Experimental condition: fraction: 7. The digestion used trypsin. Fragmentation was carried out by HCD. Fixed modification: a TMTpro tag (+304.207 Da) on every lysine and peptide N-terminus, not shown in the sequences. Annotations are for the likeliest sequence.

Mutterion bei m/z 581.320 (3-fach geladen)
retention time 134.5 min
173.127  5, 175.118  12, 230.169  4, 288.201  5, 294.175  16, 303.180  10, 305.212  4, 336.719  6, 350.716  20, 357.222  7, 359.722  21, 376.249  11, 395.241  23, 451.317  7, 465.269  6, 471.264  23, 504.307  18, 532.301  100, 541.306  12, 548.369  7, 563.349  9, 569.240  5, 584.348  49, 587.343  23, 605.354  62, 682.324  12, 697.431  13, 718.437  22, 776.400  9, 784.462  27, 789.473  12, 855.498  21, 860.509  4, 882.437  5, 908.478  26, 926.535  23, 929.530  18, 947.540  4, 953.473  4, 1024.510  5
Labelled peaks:
* 175.118 = y1 +R
* 569.240 = y4 +NIS[+79.9663]
* 682.324 = y5 +L
* 882.437 = y7 +SI
* 953.473 = y8 +A
* 1024.510 = y9 +A
* 376.249 = b1 +A
* 504.307 = b2 +Q
* 605.354 = b3 +T
* 718.437 = b4 +L
* 789.473 = b5 +A
* 860.509 = b6 +A
* 947.540 = b7 +S
* 357.222 = y3-98
* 471.264 = y4-98
* 584.348 = y5-98
* 697.431 = y6-98
* 784.462 = y7-98
* 855.498 = y8-98
* 926.535 = y9-98
* 587.343 = b3-18
* 929.530 = b7-18
* 305.212 = intact tag
Top candidate: AQTLAASILNIS[+79.9663]R [0.98]
Modifications: phosphorylation on S12
Molecular formula: C66[13C]7H130N19[15N]2O25P
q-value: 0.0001